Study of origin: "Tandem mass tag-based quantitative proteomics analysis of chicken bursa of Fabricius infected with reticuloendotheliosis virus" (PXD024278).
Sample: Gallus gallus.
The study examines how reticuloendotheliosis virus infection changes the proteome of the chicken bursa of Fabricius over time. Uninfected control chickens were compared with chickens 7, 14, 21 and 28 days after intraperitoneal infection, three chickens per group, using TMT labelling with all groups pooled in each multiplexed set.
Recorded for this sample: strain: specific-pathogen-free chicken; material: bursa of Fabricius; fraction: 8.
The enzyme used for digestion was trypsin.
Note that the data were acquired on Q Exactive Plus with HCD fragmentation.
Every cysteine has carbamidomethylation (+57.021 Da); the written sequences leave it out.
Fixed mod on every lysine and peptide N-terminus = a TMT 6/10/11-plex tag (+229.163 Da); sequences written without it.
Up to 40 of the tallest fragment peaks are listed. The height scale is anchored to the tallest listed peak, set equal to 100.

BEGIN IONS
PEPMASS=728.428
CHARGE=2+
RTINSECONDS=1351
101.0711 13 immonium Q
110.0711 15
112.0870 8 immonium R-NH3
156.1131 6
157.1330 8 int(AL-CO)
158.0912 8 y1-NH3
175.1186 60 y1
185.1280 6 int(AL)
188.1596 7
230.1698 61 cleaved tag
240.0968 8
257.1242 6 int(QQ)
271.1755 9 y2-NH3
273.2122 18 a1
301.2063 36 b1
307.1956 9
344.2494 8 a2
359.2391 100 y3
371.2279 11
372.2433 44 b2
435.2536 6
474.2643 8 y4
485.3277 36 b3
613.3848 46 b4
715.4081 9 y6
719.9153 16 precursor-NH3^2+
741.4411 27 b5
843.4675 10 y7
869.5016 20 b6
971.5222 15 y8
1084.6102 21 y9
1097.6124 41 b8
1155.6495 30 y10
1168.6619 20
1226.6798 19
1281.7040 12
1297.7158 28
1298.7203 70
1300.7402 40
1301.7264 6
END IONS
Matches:
1) AALQQQLDAIR, probability 99%
Elemental formula: C60[13C]4H111N18[15N]O19 | Calculated monoisotopic mass: 1454.8408 Da | Share of listed intensity explained: 72% | Backbone bonds with an ion: 9 of 10 | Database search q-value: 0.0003 | From protein: RING-type E3 ubiquitin transferase (TRIM3, A0A8V0X2Y8) | Residues: 281-291 | Precursor neutral mass: 1454.841 Da